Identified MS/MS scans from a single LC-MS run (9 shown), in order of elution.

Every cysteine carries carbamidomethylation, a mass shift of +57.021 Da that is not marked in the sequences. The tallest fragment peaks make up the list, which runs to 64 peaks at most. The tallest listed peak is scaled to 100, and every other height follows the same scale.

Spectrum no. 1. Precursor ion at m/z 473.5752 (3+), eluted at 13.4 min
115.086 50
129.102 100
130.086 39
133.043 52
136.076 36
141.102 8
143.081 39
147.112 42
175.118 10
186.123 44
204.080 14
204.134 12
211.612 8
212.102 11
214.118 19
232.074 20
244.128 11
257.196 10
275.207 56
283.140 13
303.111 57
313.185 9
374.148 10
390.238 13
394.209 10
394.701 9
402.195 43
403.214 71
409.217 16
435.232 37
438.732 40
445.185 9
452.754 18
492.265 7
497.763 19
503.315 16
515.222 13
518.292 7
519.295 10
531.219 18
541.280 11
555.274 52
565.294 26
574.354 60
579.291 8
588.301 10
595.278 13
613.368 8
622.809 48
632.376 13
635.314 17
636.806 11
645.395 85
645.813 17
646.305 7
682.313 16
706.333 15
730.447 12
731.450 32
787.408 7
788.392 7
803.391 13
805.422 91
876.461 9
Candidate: DNREIRPGGNYK (probable)
Marked peaks: {"129.102": "y1-H2O", "130.086": "y1-NH3", "136.076": "imm. Y", "147.112": "y1", "435.232": "y11^3", "452.754": "y8^2", "515.222": "b4", "555.274": "b10^2", "635.314": "y6", "636.806": "b11^2"}

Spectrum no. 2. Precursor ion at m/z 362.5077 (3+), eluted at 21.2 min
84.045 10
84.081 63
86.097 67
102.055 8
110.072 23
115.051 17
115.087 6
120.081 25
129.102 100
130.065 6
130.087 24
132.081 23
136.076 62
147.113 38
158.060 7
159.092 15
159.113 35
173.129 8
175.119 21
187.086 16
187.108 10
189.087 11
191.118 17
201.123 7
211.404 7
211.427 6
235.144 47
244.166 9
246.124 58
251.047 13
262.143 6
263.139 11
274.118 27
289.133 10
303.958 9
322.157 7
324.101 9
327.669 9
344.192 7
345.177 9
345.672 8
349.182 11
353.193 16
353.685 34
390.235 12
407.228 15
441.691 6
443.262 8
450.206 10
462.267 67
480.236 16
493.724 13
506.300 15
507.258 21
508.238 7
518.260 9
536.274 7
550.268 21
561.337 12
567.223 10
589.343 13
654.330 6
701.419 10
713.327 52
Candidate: VSWYCKDK (secure)
Marked peaks: {"84.081": "imm. K-NH3", "129.102": "y1-H2O", "130.087": "y1-NH3", "136.076": "imm. Y", "147.113": "y1", "159.092": "imm. W", "159.113": "a2", "187.108": "b2", "262.143": "y2", "390.235": "y3", "441.691": "y6-NH3^2", "450.206": "y6^2", "493.724": "y7^2", "550.268": "y4", "567.223": "int. YCKD", "713.327": "y5"}

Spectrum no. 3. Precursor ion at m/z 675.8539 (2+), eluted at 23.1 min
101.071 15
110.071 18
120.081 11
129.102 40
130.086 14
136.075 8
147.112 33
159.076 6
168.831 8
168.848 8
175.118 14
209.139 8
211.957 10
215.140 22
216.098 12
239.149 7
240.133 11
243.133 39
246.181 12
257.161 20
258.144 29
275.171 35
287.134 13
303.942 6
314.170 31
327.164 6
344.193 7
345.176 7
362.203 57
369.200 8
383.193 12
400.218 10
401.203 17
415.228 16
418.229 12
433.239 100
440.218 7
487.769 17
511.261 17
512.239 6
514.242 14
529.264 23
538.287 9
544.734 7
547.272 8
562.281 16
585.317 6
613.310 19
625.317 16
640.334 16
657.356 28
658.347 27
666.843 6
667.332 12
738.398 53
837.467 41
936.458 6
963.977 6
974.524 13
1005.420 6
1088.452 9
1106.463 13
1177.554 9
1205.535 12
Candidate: AGFTHVLNAAHGR (secure)
Marked peaks: {"101.071": "a2", "110.071": "imm. H", "120.081": "imm. F", "175.118": "y1", "369.200": "y3", "487.769": "y9^2", "514.242": "b5", "538.287": "y10^2", "585.317": "a6", "613.310": "b6", "625.317": "y6", "640.334": "y12^2", "666.843": "p-H2O^2", "667.332": "p-NH3^2", "738.398": "y7", "837.467": "y8", "974.524": "y9"}
Another precursor seems to contribute: GSDRWATCATVK (2+), giving y1 147.112, y2 246.181, y8 936.458, b9 1005.420, b10 1106.463, b11 1205.535

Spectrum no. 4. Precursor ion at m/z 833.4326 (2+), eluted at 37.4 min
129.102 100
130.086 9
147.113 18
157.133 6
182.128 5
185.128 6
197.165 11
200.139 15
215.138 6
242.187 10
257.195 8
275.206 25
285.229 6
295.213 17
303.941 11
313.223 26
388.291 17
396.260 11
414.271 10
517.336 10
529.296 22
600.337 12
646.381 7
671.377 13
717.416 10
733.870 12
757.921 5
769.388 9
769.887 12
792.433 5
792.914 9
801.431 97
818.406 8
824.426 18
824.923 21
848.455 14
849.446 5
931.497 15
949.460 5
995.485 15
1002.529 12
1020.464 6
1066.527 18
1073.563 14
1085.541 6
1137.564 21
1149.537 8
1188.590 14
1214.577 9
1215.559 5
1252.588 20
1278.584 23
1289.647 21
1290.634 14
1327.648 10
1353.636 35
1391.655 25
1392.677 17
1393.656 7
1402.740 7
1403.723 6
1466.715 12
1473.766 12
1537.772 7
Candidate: KAITDAAM[Oxidation]MAEELKK (secure)
Marked peaks: {"129.102": "y1-H2O", "130.086": "y1-NH3", "147.113": "y1", "157.133": "int. AI-CO", "182.128": "b2-H2O", "185.128": "int. AI", "200.139": "b2", "215.138": "int. IT", "242.187": "int. LK", "257.195": "y2-H2O", "275.206": "y2", "285.229": "a3", "295.213": "b3-H2O", "313.223": "b3", "388.291": "y3", "396.260": "b4-H2O", "414.271": "b4", "517.336": "y4", "529.296": "b5", "600.337": "b6", "646.381": "y5", "671.377": "b7", "717.416": "y6", "733.870": "y13^2", "769.388": "y14^2", "769.887": "y14^2 isotope", "801.431": "p-CH4SO^2", "818.406": "b8", "824.426": "p-H2O^2", "824.923": "p-NH3^2", "848.455": "y7", "931.497": "y8-CH4SO", "949.460": "b9", "995.485": "y8", "1002.529": "y9-CH4SO", "1066.527": "y9", "1073.563": "y10-CH4SO", "1137.564": "y10", "1149.537": "b11", "1188.590": "y11-CH4SO", "1214.577": "b12-CH4SO", "1252.588": "y11", "1278.584": "b12", "1289.647": "y12-CH4SO", "1327.648": "b13-CH4SO", "1353.636": "y12", "1391.655": "b13", "1466.715": "y13", "1473.766": "y14-CH4SO", "1537.772": "y14"}

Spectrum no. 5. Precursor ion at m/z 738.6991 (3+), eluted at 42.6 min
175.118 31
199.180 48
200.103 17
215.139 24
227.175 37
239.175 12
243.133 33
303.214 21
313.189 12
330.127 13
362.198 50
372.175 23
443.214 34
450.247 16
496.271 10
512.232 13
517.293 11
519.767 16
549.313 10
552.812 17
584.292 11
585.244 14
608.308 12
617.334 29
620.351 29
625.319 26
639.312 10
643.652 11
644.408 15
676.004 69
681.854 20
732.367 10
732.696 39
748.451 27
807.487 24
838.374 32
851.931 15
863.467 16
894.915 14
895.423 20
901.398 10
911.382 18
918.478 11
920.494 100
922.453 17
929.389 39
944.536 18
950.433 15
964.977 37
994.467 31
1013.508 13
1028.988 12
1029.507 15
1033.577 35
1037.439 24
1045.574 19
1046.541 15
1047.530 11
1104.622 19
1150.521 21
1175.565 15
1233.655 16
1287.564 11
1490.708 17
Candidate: ILAQITGTEHLTESENDNTK (probable)
Marked peaks: {"199.180": "a2", "227.175": "b2", "313.189": "int. LAQ", "362.198": "y3", "732.696": "p-H2O^3", "838.374": "y15^2", "894.915": "y16^2", "895.423": "y16^2 isotope", "950.433": "y17-NH3^2", "994.467": "y18^2", "1037.439": "y9", "1150.521": "y10"}
Another precursor seems to contribute: IEEALGDKAVFAGR (2+), giving y1 175.118, b2 243.133, b3 372.175, b4 443.214, y4 450.247, y5 549.313, y6 620.351, y7 748.451, y8 863.467, y9 920.494, y10 1033.577, y11 1104.622, y12 1233.655

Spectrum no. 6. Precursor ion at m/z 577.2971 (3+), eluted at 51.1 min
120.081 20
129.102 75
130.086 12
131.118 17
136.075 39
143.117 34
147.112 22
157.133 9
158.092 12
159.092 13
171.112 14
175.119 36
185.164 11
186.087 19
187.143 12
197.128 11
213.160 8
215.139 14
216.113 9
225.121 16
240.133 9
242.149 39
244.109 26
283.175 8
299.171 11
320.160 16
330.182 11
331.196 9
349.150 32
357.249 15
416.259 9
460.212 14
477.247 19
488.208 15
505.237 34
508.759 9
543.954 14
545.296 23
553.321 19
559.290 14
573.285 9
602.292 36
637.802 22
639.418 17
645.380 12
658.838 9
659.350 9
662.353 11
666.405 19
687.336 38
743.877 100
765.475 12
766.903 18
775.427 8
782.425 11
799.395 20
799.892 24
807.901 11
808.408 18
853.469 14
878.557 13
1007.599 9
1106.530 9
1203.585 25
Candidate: GIGWIPSGSLEDEKNK (probable)
Marked peaks: {"129.102": "y1-H2O", "130.086": "y1-NH3", "143.117": "a2", "147.112": "y1", "159.092": "imm. W", "171.112": "b2", "602.292": "y11^2", "658.838": "y12^2", "1106.530": "y10", "1203.585": "y11"}

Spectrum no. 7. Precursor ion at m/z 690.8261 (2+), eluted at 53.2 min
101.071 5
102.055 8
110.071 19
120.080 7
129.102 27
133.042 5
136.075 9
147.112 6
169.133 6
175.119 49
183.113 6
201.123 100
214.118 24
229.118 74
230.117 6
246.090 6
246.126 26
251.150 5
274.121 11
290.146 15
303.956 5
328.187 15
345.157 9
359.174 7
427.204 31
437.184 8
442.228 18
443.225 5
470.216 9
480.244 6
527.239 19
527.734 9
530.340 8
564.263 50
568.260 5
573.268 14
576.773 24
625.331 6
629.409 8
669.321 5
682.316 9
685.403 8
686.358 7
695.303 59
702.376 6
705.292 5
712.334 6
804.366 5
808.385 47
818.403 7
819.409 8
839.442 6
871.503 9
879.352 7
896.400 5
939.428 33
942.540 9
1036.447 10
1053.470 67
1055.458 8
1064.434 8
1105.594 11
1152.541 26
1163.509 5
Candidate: DIVNMLMHHDR (secure)
Marked peaks: {"110.071": "imm. H", "175.119": "y1", "201.123": "a2", "214.118": "int. VN", "229.118": "b2", "246.090": "int. NM", "290.146": "y2", "328.187": "b3", "345.157": "int. VNM", "359.174": "int. NML", "427.204": "y3", "442.228": "b4", "470.216": "y7^2", "527.239": "y8^2", "564.263": "y4", "568.260": "y9-NH3^2", "573.268": "b5", "576.773": "y9^2", "669.321": "b6-NH3", "682.316": "p-NH3^2", "686.358": "b6", "695.303": "y5", "808.385": "y6", "939.428": "y7", "1036.447": "y8-NH3", "1053.470": "y8", "1152.541": "y9"}
Another precursor seems to contribute: CLYASVLTAQPR (2+), giving b2 274.121, b3 437.184, y8 871.503, y9 942.540, y10 1105.594

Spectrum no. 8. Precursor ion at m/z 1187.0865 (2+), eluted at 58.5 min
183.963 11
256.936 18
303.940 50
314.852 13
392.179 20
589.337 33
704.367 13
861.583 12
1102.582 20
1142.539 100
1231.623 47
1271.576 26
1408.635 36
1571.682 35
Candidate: YEVLALLYHEPPEDDKASQR (probable)
Marked peaks: {"392.179": "b3", "589.337": "y5", "704.367": "y6", "1102.582": "b9", "1142.539": "y10", "1231.623": "b10", "1271.576": "y11", "1408.635": "y12", "1571.682": "y13"}

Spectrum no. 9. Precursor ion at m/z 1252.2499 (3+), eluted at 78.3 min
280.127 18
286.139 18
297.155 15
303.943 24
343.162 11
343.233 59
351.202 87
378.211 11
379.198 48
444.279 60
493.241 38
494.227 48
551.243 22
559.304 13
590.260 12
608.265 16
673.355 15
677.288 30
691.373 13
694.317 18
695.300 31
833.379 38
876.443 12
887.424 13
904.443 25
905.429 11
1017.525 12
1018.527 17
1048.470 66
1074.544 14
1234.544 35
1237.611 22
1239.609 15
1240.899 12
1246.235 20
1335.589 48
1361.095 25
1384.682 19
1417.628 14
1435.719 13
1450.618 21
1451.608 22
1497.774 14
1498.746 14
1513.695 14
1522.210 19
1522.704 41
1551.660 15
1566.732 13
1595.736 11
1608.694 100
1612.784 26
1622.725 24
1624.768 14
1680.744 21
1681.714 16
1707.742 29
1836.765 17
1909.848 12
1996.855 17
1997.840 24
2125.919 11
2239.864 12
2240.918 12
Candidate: QPAVDGGSPILGYFIDKCEVGTDTWSQCNDTPVK (probable)
Marked peaks: {"280.127": "b3-NH3", "286.139": "int. AVD", "297.155": "b3", "343.162": "int. AVDG", "343.233": "y3", "378.211": "b4-H2O", "379.198": "b4-NH3", "444.279": "y4", "493.241": "b5-H2O", "494.227": "b5-NH3", "551.243": "b6-NH3", "559.304": "y5", "608.265": "b7-NH3", "673.355": "y6", "694.317": "b8-H2O", "695.300": "b8-NH3", "833.379": "y7", "904.443": "b10-H2O", "905.429": "b10-NH3", "1017.525": "b11-H2O", "1018.527": "b11-NH3", "1048.470": "y9", "1074.544": "b12-H2O", "1234.544": "y10", "1237.611": "b13-H2O", "1246.235": "p-H2O^3", "1335.589": "y11", "1384.682": "b14-H2O", "1450.618": "y12", "1497.774": "b15-H2O", "1498.746": "b15-NH3", "1513.695": "y26-NH3^2", "1522.210": "y26^2", "1522.704": "y26^2 isotope", "1551.660": "y13", "1608.694": "y14", "1612.784": "b16-H2O", "1622.725": "y29^2", "1707.742": "y15", "1996.855": "y17"}

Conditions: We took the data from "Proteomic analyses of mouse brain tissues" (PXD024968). Sample organism: Mus musculus. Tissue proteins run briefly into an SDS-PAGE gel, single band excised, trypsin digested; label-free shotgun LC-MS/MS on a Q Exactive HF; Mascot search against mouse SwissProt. Enzyme used for proteolysis: trypsin. Instrument: Q Exactive HF; fragmentation: HCD.